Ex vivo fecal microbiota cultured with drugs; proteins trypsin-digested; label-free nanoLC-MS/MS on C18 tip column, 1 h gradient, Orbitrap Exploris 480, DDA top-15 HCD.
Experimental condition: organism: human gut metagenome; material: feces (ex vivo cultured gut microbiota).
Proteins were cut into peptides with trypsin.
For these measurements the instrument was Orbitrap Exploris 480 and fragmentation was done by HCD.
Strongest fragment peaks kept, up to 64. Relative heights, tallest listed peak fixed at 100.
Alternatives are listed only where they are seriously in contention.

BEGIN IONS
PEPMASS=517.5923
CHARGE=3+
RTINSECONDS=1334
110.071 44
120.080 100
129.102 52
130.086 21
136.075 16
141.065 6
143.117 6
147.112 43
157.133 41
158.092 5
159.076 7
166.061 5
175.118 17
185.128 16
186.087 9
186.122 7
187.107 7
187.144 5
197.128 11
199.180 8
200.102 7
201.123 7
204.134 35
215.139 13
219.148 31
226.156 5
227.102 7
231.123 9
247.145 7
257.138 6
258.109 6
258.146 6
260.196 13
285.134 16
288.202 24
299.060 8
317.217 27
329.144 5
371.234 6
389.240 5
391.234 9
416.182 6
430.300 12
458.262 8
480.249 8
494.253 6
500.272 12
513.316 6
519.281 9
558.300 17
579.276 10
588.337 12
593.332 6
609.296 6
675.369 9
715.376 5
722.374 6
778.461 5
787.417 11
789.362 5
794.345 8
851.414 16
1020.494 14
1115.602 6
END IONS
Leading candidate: FVFHGGSGSSAQEIK 0.99
Explained intensity: 46%
Cleavages seen: 9 of 14
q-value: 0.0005
Measured neutral mass: 1549.755 Da
Termini: one end was not made by the enzyme
Fragment matches: imm. H (110.071) | imm. F (120.080) | y1-H2O (129.102) | y1-NH3 (130.086) | y1 (147.112) | y3-H2O++ (186.122) | a2 (219.148) | b2 (247.145) | b4-H2O++ (257.138) | y2 (260.196) | internal AQE (329.144) | y3-H2O (371.234) | y3 (389.240) | y4-NH3 (500.272) | y12++ (579.276) | y5 (588.337) | y6 (675.369) | b8 (789.362) | y11 (1020.494)